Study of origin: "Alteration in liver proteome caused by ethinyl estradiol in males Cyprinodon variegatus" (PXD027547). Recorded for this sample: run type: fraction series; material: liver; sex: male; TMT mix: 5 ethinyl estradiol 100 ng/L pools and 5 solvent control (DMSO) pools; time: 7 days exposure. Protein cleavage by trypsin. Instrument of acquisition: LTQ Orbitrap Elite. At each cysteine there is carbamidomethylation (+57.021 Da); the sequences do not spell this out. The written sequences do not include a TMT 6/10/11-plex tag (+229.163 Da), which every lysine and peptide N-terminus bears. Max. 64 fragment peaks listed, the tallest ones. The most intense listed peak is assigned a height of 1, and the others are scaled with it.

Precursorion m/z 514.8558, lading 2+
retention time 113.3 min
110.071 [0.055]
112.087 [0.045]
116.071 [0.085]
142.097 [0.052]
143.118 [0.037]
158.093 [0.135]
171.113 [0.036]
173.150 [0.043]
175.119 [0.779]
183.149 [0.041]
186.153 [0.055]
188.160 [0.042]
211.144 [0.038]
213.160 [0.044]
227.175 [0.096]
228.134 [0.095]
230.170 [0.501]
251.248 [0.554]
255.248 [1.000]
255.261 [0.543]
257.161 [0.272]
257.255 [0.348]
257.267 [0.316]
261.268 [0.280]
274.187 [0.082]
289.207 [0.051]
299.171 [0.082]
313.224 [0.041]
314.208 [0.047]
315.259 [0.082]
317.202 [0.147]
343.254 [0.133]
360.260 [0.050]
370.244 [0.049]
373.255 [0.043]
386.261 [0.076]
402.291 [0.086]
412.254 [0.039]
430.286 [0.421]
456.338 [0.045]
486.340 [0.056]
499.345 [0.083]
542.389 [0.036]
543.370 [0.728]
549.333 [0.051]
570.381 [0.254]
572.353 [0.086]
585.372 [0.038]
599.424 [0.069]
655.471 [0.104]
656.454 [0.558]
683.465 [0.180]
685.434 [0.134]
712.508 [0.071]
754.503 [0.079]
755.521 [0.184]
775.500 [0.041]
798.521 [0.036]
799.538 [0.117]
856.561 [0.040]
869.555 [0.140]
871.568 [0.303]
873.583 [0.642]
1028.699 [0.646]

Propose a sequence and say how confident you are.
{"SLILVVR": "98%"}

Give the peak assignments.
y1 +R = 175.119, y2 +V = 274.187, y3 +V = 373.255, y4 +L = 486.340, y5 +I = 599.424, y6 +L = 712.508, b1 +S = 317.202, b2 +L = 430.286, b3 +I = 543.370, b4 +L = 656.454, b5 +V = 755.521, y1-NH3 = 158.093, y2-NH3 = 257.161, a1 = 289.207, a2 = 402.291, prec = 1028.699, immonium R-NH3 = 112.087, cleaved tag = 230.170

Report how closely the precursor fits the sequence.
m/z calculated: 514.8551. Resulting error: +1.4 ppm.

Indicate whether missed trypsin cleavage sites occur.
There are none.

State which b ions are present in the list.
b1, b2, b3, b4 and b5.

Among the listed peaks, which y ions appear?
y1, y2, y3, y4, y5 and y6.